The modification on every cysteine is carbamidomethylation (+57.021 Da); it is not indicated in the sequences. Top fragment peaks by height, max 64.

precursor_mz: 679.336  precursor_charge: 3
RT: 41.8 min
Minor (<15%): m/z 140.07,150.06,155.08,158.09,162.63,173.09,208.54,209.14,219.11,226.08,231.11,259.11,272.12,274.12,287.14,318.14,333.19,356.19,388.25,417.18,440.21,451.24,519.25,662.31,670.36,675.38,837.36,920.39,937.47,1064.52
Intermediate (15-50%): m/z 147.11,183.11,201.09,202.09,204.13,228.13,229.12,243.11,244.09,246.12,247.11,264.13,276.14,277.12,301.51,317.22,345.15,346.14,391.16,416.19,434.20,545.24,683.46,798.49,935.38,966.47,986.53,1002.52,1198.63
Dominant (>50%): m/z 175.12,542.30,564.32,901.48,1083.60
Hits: {"QYAAEFQDPGMDARPVLK": "90%"}
PTMs: none; Calculated mass: 2034.9833 Da; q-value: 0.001; Residues the ladder does not order: Q1-A4, E5-Q7, G10-M11, A13-L17
Peak assignments: 147.11 (y1+), 264.13 (a2+), 272.12 (internal-AAE), 274.12 (b2-H2O+), 345.15 (b3-H2O+), 346.14 (b3-NH3+), 391.16 (internal-FQD), 416.19 (b4-H2O+), 417.18 (b4-NH3+), 434.20 (b4+), 542.30 (y10++), 545.24 (b5-H2O+), 683.46 (y6+), 798.49 (y7+), 935.38 (b8-H2O+), 986.53 (y9+), 1083.60 (y10+), 1198.63 (y11+)
Another precursor seems to contribute: LNQTPEWTALGK/2 at m/z 679.36, with 204.13 (y2+), 228.13 (b2+), 317.22 (y3+), 388.25 (y4+), 675.38 (y6+), 901.48 (y8+), 1002.52 (y9+)

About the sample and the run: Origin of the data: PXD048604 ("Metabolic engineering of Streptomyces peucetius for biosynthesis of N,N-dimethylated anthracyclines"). The sample is from Streptomyces peucetius subsp. caesius. Biomass lysed in SDS buffer, chloroform-methanol precipitation, RapiGest, DTT/iodoacetamide, trypsin digestion, StageTip C18 desalting; nanoLC (HSS T3 C18) on Q Exactive HF, positive DDA, MaxQuant LFQ. Protein cleavage by trypsin. Acquisition: HCD on Q Exactive HF.